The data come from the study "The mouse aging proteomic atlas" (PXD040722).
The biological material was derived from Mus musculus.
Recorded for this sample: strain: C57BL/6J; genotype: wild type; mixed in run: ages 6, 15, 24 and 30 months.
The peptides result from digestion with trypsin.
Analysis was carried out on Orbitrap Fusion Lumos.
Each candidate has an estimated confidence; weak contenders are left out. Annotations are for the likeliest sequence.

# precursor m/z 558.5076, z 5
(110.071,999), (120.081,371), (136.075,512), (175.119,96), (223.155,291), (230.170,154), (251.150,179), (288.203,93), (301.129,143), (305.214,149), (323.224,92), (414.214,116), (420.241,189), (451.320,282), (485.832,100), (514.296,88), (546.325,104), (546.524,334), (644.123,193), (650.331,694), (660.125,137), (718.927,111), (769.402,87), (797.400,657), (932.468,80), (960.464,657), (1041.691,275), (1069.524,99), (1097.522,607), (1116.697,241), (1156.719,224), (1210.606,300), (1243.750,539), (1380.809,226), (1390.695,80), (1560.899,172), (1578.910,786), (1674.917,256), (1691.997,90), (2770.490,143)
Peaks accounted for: 451.320 -> y1, 485.832 -> y3^2, 1041.691 -> y4, 1156.719 -> y5, 1243.750 -> y6, 1380.809 -> y7, 1578.910 -> y9, 1691.997 -> y10, 420.241 -> b1, 650.331 -> b3, 797.400 -> b4, 960.464 -> b5, 1097.522 -> b6, 1210.606 -> b7, 1560.899 -> y9-H2O, 1390.695 -> b9-H2O, 769.402 -> a4, 932.468 -> a5, 1069.524 -> a6, 223.155 -> internal HI-CO, 251.150 -> internal HI, 301.129 -> internal YH, 414.214 -> internal YHI, 110.071 -> imm H, 120.081 -> imm F, 136.075 -> imm Y, 305.214 -> whole tag
Candidate: [+304.2071]-N[+0.9840]TEFYHIPTHSDASK[+304.2071]K[+304.2071]
Confidence: confident, 99%
Intensity explained: 81%
Bonds covered: 12 of 15
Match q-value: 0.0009
Protein: PDZ and LIM domain protein 5 (Pdlim5, Q8CI51)
Position in protein: 247-262
Protein's organism: Mus musculus
Neutral mass: 2787.502 Da